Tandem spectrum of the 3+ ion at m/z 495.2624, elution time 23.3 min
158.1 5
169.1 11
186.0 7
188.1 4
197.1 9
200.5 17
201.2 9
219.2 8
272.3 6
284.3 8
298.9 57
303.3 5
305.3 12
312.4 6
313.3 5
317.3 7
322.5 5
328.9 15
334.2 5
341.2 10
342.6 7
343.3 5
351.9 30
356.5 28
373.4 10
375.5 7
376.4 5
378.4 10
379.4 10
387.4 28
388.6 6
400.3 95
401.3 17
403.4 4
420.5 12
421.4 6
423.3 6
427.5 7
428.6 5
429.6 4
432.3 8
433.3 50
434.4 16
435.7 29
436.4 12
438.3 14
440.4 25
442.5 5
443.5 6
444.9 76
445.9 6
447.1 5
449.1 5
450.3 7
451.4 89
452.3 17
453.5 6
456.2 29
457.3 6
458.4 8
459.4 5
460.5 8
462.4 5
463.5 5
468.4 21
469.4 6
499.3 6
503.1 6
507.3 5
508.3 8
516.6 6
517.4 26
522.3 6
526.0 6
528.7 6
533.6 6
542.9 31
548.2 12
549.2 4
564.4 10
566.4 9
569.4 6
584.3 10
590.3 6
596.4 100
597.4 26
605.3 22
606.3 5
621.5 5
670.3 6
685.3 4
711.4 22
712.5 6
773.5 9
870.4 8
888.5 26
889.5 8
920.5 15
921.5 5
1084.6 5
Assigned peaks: 303.3 (y2 +QR); 400.3 (y3 +P); 499.3 (y4 +V); 596.4 (y5 +P); 298.9 (y5 2+); 711.4 (y6 +D); 356.5 (y6 2+); 440.4 (y8 2+ +PA); 433.3 (b1 +[iTRAQ8plex]-Q); 548.2 (b2 +D); 605.3 (b3 +G); 351.9 (b4 2+ +P); 773.5 (b5 +A); 387.4 (b5 2+); 888.5 (b6 +D); 444.9 (b6 2+); 1084.6 (b8 +PV); 542.9 (b8 2+); 158.1 (y1-NH3); 517.4 (y10-H2O 2+); 685.3 (b4-NH3); 378.4 (b5-H2O 2+); 870.4 (b6-H2O); 401.3 (y3 isotope); 434.4 (b1 isotope); 549.2 (b2 isotope); 597.4 (y5 isotope); 606.3 (b3 isotope); 712.5 (y6 isotope); 889.5 (b6 isotope)
First choice: [iTRAQ8plex]-QDGPADPVPQR
Assignment confidence: 0.99
Other possibilities: none
Calculated monoisotopic mass: 1482.7734 Da; Error: -5.4 ppm; Matched intensity: 54%; Cleavages seen: 9 of 10; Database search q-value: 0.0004

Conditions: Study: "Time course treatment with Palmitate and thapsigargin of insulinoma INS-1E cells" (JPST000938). In terms of species, the sample is from Rattus rattus. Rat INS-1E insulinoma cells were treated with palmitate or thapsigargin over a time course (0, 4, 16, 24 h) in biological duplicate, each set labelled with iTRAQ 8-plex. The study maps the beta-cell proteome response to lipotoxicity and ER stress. The sample: material: INS-1E insulinoma cells; strain: INS-1E. The digestion used trypsin. Instrument = LTQ Orbitrap Velos; fragmentation = CID. Fragments were measured at unit resolution, so match them within 0.5 m/z.